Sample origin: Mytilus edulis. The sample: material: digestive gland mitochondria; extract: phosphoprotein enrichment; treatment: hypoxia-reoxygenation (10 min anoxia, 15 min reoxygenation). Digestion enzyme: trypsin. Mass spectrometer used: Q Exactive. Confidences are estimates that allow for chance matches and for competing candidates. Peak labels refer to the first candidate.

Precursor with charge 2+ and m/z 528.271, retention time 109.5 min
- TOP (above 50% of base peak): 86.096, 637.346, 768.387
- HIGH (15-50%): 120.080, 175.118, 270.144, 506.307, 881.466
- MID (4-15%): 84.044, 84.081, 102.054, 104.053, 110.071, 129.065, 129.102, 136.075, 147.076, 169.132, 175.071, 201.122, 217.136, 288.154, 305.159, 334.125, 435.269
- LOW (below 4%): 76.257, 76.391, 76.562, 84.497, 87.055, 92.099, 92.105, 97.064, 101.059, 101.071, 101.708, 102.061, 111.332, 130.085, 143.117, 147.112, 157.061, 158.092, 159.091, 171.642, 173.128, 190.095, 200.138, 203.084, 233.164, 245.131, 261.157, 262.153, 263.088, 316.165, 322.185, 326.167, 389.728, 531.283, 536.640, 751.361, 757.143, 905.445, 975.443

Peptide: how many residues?
Peptide length = 9 residues.

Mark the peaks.
mz,ion
175.118,y1
322.185,y2
435.269,y3
506.307,y4
637.346,y5
768.387,y6
881.466,y7
175.071,b2
288.154,b3
158.092,y1-NH3
305.159,y2-NH3
751.361,y6-NH3
157.061,b2-H2O
270.144,b3-H2O
147.076,a2
173.128,internal SL-CO
201.122,internal SL
203.084,internal MA
217.136,internal LM-CO
233.164,internal LF-CO
245.131,internal LM
261.157,internal LF
263.088,internal MM
316.165,internal MAL
334.125,internal MMA
86.096,immonium L/I
104.053,immonium M
120.080,immonium F

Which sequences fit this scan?
SSLMMALFR (0.99)

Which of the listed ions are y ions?
y1, y2, y3, y4, y5, y6 and y7.

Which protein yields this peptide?
ABC-type glutathione-S-conjugate transporter (MEDL_58074, A0A8S3UR05), residues 1299 to 1307 (shared; other genes: 1).

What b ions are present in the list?
b2 and b3.